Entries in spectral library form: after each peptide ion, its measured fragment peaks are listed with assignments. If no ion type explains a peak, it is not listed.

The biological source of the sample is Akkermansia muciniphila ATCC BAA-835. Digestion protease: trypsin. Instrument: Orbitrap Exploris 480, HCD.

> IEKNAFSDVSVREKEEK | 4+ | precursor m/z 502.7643
653.337 [100] (y11^2)
129.102 [49] (y1-H2O)
120.080 [41] (imm. F)
552.308 [37] (y9^2)
819.419 [32] (y14^2)
609.817 [31] (y10^2)
726.870 [27] (y12^2)
147.113 [22] (y1)
644.331 [18] (y5-H2O)
589.306 [17] (y15^3)
762.390 [14] (y13^2)
276.155 [13] (y2)
215.138 [13] (a2)
130.086 [12] (y1-NH3)
258.145 [12] (y2-H2O)
632.321 [10] (y16^3)
243.135 [10] (b2)
662.335 [10] (y5)
1004.539 [9] (y8)
810.406 [9] (y14-H2O^2)
644.823 [8] (y11-NH3^2)
543.299 [8] (y9-H2O^2)
717.861 [7] (y12-H2O^2)
810.895 [7] (y14-NH3^2)
102.055 [6] (imm. E)
ID confidence: high, 99%

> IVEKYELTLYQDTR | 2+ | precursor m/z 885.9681
1301.636 [100] (y10)
1138.573 [70] (y9)
896.448 [53] (y7)
240.134 [53] (internal EK-H2O)
276.167 [47] (y2)
1009.531 [46] (y8)
715.365 [32] (y11^2)
682.314 [29] (y5)
185.165 [27] (a2)
213.160 [25] (b2)
795.399 [24] (y6)
633.362 [21] (b5)
779.892 [21] (y12^2)
762.402 [20] (b6)
1558.777 [17] (y12)
1429.731 [16] (y11)
258.144 [16] (internal EK)
877.457 [14] (precursor-NH3^2)
342.202 [12] (b3)
519.252 [11] (y4)
829.432 [11] (y13^2)
175.119 [11] (y1)
875.488 [11] (b7)
857.469 [10] (b7-H2O)
470.298 [8] (b4)
615.354 [8] (b5-H2O)
771.392 [8] (y12-H2O^2 M+1)
421.207 [8] (internal EKY)
770.886 [7] (y12-H2O^2)
1120.554 [7] (y9-H2O)
1283.627 [6] (y10-H2O)
391.193 [6] (y3)
976.533 [5] (b8)
605.362 [5] (a5)
550.248 [4] (internal EKYE)
136.075 [3] (imm. Y)
1252.675 [3] (b10)
ID confidence: high, 99%

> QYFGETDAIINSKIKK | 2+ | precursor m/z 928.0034
919.495 [100] (precursor-NH3^2)
918.997 [46] (precursor-H2O^2)
264.134 [32] (a2)
830.546 [23] (y7)
1230.741 [23] (y11)
292.129 [23] (b2)
120.081 [22] (imm. F)
1416.808 [22] (y13)
1563.864 [20] (y14)
129.102 [19] (y1-H2O)
717.464 [19] (y6)
782.440 [18] (y14^2)
1014.668 [16] (y9)
1129.705 [14] (y10)
439.197 [14] (b3)
275.208 [14] (y2)
422.171 [13] (b3-NH3)
943.632 [12] (y8)
479.193 [11] (b4-NH3)
334.139 [10] (internal FGE)
855.452 [9] (y15-NH3^2)
895.350 [8] (b8-NH3)
603.419 [8] (y5)
274.119 [8] (b2-H2O)
864.474 [7] (y15^2 M+1)
388.293 [7] (y3)
608.236 [7] (b5-NH3)
824.315 [6] (b7-NH3)
846.446 [6] (b15-NH3^2)
708.905 [5] (y13^2)
863.968 [5] (y15^2)
607.243 [5] (b5-H2O)
1359.783 [5] (y12)
147.112 [5] (y1)
443.263 [5] (internal INSK)
1007.442 [5] (b9-H2O)
615.870 [4] (y11^2)
556.345 [4] (y10-H2O^2)
516.389 [4] (y4)
187.072 [4] (internal GE)
823.323 [4] (b7-H2O)
421.186 [4] (b3-H2O)
845.945 [4] (b15-H2O^2)
781.897 [4] (b14-H2O^2)
854.953 [4] (b15^2)
625.258 [3] (b5)
136.075 [3] (imm. Y)
288.118 [3] (internal GET)
101.071 [3] (a1)
435.185 [3] (internal FGET)
708.295 [3] (b6-H2O)
894.358 [3] (b8-H2O)
275.105 [3] (b2-NH3)
330.177 [3] (internal NSK)
912.380 [3] (b8)
1399.796 [3] (y13-NH3)
1120.533 [3] (b10-H2O)
1025.464 [2] (b9)
242.186 [2] (internal KI)
1213.709 [2] (y11-NH3)
216.134 [2] (internal SK)
257.197 [2] (y2-H2O)
ID confidence: high, 99%

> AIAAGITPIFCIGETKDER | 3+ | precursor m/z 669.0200
157.133 [100] (a2)
704.350 [77] (y12^2)
185.128 [66] (b2)
1407.696 [53] (y12)
754.875 [46] (y13^2)
256.165 [41] (b3)
1197.557 [38] (y10)
304.161 [37] (y2)
834.395 [36] (y7)
1050.488 [30] (y9)
839.925 [14] (y15^2)
947.481 [14] (y8)
183.149 [14] (internal PI-CO)
599.281 [13] (y10^2)
211.144 [12] (internal PI)
200.103 [11] (internal AAG)
910.969 [11] (y17^2)
875.449 [10] (y16^2)
272.161 [10] (internal GIT)
171.113 [10] (internal GI)
313.187 [10] (internal IAAG)
143.118 [9] (internal GI-CO)
343.198 [9] (internal AGIT)
1508.737 [8] (y13)
648.331 [8] (y5)
384.224 [8] (b5)
1310.639 [8] (y11)
461.220 [7] (internal PIFC)
115.086 [7] (internal AA-CO)
312.192 [6] (internal ITP)
327.203 [6] (b4)
143.081 [6] (internal AA)
655.823 [6] (y11^2)
358.212 [6] (internal PIF)
175.119 [5] (y1)
777.375 [5] (y6)
199.108 [5] (internal TP)
215.139 [4] (internal IT)
356.229 [4] (a5)
242.150 [4] (internal AGI)
120.081 [4] (imm. F)
299.208 [4] (a4)
369.212 [3] (internal GITP)
746.374 [3] (y13-H2O^2 M+1)
745.875 [3] (y13-H2O^2)
459.257 [3] (internal TPIF)
574.305 [3] (internal PIFCI)
419.189 [3] (y3)
902.458 [3] (y17-NH3^2)
547.288 [3] (y4)
254.150 [2] (internal GIT-H2O)
811.918 [2] (y14^2 M+1)
1390.677 [2] (y12-NH3)
901.960 [2] (y17-H2O^2)
830.923 [2] (y15-H2O^2)
525.746 [2] (y9^2)
294.182 [2] (internal ITP-H2O)
695.838 [2] (y12-NH3^2)
866.447 [2] (y16-H2O^2)
811.415 [2] (y14^2)
197.128 [2] (internal IT-H2O)
ID confidence: high, 99%